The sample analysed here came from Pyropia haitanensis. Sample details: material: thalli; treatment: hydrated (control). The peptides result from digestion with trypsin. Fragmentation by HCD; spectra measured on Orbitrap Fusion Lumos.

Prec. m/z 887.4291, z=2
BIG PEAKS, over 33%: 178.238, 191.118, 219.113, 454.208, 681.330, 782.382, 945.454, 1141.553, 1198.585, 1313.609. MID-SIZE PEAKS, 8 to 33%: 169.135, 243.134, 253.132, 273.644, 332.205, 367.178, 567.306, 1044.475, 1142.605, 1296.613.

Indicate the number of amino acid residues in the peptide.
It contains 17 residues.

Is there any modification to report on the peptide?
The answer is no.

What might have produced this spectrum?
AFLEDGPVYTNISGGPH 0.99

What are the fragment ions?
- a2, 191.12
- b2, 219.11
- int(LE), 243.13
- y2, 253.13
- y4, 367.18
- y5, 454.21
- y7, 681.33
- y8, 782.38
- y9, 945.45
- y11, 1141.55
- y12, 1198.59
- y13, 1313.61

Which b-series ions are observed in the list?
b2.

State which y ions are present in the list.
y2, y4, y5, y7, y8, y9, y11, y12 and y13.